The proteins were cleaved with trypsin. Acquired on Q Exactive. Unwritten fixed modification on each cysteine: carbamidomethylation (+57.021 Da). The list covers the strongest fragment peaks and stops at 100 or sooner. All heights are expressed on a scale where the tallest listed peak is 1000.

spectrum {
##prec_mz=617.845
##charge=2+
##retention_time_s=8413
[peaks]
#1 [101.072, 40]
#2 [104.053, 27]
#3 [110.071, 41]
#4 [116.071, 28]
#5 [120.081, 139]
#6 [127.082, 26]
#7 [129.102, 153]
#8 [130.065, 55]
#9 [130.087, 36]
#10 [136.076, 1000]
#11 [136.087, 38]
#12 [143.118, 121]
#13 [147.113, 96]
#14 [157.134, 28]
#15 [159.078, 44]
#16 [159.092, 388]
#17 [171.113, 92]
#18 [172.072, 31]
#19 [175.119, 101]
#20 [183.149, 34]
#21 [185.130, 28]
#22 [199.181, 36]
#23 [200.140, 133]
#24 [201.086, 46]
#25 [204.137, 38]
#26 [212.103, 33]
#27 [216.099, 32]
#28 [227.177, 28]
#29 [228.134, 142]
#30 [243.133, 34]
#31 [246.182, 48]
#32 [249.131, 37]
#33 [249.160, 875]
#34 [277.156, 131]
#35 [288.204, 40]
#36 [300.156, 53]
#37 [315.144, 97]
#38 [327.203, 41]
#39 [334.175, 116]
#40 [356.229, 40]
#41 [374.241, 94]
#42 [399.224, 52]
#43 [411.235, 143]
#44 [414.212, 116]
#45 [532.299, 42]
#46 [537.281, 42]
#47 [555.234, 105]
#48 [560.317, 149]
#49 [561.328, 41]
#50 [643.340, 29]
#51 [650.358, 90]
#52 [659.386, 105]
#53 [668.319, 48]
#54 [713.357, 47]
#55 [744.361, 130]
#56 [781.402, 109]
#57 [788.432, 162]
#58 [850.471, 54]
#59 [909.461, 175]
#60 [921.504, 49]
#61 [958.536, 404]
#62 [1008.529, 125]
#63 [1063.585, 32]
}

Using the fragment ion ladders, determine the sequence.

The precursor has m/z 617.845 and charge 2+, which gives a neutral mass of 1233.675 Da.

y fragments, read from the C-terminus, starting with one water and one proton (19.018):
y1 147.113: +128.095 = K
y2 246.182: +99.069 = V
y3 374.241: +128.059 = Q
y4 560.317: +186.076 = W
y5 659.386: +99.069 = V
y6 788.432: +129.046 = E
y8 958.536: +170.104 = possibly A + V, or G + L/I (order not shown)
Subtract the last y ion from the whole peptide (MH+): 276.15 = possibly L/I + Y (order not shown)

b ladder, read from the N-terminal end, beginning with a proton (1.007):
b2 277.156: +276.149 = possibly L/I + Y (order not shown)
b3 334.175: +57.019 = G

The complement of y 788.432 lies 113.08 from b 334.175: L/I

The steps fix [gap 276.149]GLEVWQVK, where a mass stands for residues that they leave open. Read L as L or I.

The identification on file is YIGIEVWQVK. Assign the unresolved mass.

The gap of 276.149 is YI, calculated 276.147.
Total: 1233.676 Da calculated, 1233.675 Da from the precursor.

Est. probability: 99%
Ions assigned: {"136.076": "Imm-Y", "249.160": "a2", "958.536": "y8", "159.092": "Imm-W", "788.432": "y6", "129.102": "y1-H2O", "560.317": "y4", "228.134": "internal-QV", "200.140": "internal-QV-CO", "277.156": "b2", "143.118": "internal-IG-CO", "414.212": "internal-VWQ", "334.175": "b3", "659.386": "y5", "315.144": "internal-WQ", "147.113": "y1", "374.241": "y3", "171.113": "internal-IG", "300.156": "internal-GIE", "399.224": "internal-GIEV", "246.182": "y2", "101.072": "Imm-Q", "356.229": "y3-H2O", "130.087": "y1-NH3", "243.133": "internal-IE"}